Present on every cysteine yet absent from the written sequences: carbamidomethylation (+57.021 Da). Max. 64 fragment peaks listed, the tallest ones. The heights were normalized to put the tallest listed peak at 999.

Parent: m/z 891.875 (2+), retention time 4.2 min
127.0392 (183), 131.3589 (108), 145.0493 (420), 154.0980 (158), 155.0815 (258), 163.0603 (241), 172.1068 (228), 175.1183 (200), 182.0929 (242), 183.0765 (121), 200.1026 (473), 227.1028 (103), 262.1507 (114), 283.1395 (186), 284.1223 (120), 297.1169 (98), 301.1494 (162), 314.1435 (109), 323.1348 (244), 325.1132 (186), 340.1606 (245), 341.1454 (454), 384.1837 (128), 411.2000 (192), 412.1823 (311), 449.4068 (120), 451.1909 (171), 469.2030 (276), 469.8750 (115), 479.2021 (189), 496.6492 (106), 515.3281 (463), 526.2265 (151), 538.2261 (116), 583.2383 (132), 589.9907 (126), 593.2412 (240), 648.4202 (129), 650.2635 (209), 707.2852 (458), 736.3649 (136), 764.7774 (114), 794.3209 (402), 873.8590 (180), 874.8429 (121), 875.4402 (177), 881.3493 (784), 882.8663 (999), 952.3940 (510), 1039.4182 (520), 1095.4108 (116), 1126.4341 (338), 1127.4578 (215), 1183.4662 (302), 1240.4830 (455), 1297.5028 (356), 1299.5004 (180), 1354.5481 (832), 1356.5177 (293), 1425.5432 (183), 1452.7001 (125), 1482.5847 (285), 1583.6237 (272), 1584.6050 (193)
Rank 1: QATGAGGGGSSASSGGGGGCSR
Conf.: almost certain, 99%
Other candidates: none
Calculated mass: 1781.7347 Da | Intensity explained: 66% | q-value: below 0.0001 | From protein: Uncharacterized protein (CHLRE_16g654800v5, A0A2K3CT47) | Protein's organism: Chlamydomonas reinhardtii
Peak assignments: 172.1068 (a2); 175.1183 (y1); 182.0929 (b2-H2O); 183.0765 (b2-NH3); 200.1026 (b2); 262.1507 (y2); 283.1395 (b3-H2O); 284.1223 (b3-NH3); 301.1494 (b3); 340.1606 (b4-H2O); 341.1454 (b4-NH3); 411.2000 (b5-H2O); 412.1823 (b5-NH3); 469.2030 (b6-NH3); 479.2021 (y4); 526.2265 (b7-NH3); 583.2383 (b8-NH3); 593.2412 (y6); 650.2635 (y7); 707.2852 (y8); 794.3209 (y9); 881.3493 (y10); 882.8663 (parent-H2O++); 952.3940 (y11); 1039.4182 (y12); 1126.4341 (y13); 1183.4662 (y14); 1240.4830 (y15); 1297.5028 (y16); 1354.5481 (y17); 1482.5847 (y19); 1583.6237 (y20)

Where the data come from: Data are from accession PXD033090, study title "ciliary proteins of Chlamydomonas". This one is from Chlamydomonas reinhardtii. Experimental condition: strain: 21gr (CC-1690, mt+); genotype: wild type; material: cilia. Proteins were cut into peptides with trypsin. These are HCD spectra acquired on Q Exactive HF.